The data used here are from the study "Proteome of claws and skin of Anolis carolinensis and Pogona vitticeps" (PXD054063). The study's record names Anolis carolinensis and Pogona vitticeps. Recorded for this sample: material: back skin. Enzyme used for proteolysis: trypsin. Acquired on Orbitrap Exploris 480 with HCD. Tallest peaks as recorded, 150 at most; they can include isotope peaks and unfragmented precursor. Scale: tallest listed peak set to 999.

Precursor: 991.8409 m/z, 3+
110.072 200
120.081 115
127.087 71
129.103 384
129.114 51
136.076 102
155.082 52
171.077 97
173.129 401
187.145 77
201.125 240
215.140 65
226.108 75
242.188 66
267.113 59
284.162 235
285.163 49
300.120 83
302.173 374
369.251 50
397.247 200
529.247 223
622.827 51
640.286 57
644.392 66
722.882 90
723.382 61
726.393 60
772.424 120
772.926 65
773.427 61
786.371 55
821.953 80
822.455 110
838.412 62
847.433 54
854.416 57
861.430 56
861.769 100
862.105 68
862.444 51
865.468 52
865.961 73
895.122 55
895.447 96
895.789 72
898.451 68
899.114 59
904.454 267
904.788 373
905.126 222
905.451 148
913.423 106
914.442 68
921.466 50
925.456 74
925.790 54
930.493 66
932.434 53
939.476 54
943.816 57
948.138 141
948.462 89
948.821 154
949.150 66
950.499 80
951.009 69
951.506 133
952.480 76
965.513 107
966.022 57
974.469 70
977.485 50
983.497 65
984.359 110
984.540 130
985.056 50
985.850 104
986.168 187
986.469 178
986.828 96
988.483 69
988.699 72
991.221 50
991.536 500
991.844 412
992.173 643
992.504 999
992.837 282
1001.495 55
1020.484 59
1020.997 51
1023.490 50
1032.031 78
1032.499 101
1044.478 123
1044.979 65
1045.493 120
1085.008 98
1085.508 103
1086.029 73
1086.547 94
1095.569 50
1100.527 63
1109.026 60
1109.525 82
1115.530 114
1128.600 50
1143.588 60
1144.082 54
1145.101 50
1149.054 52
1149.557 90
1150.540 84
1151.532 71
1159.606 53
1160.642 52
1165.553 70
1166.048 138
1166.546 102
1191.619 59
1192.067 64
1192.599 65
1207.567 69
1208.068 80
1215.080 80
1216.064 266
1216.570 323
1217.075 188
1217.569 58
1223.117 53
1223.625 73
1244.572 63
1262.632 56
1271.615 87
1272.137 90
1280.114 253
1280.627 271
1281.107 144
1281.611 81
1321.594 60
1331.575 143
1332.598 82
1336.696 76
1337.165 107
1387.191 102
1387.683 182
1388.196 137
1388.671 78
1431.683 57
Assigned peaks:
529.247 → y(4)
913.423 → y(7) +QQQ
1044.478 → y(8) +M
1331.575 → y(11) +SEA
1165.553 → y(20)++
1216.064 → y(21)++ +T
1280.114 → y(22)++ +K
1387.191 → y(24)++ +TI
201.125 → b(2) +TV
302.173 → b(3) +T
644.392 → b(6) +IKT
722.882 → b(13)++
772.424 → b(14)++ +V
821.953 → b(15)++ +V
865.468 → b(16)++ +S
965.513 → b(18)++ +EA
1223.117 → b(22)++
640.286 → y(5)-NH3
1207.567 → y(21)-NH3++
1271.615 → y(22)-NH3++
284.162 → b(3)-H2O
397.247 → b(4)-H2O
921.466 → b(17)-NH3++
1086.547 → b(20)-NH3++
173.129 → a(2)
986.168 → parent-NH3+++
110.072 → immonium H
129.114 → immonium R
285.163 → b(3)-H2O 13C
723.382 → b(13)++ 13C
772.926 → b(14)++ 13C
773.427 → b(14)++ 13C2
822.455 → b(15)++ 13C
966.022 → b(18)++ 13C
1166.048 → y(20)++ 13C
1166.546 → y(20)++ 13C2
1208.068 → y(21)-NH3++ 13C
1216.570 → y(21)++ 13C
1217.075 → y(21)++ 13C2
1217.569 → y(21)++ 13C3
1223.625 → b(22)++ 13C
1387.683 → y(24)++ 13C
1388.196 → y(24)++ 13C2
Rank 1: TVTIKTIETRDGEVVSEAMQQQHEML, 0.90
PTMs: none | Chemical formula: C124H209N35O45S2 | Monoisotopic mass: 2972.4583 Da | Bonds covered: 12 of 25 | Protein's organism: Pogona vitticeps | Neutral mass: 2972.501 Da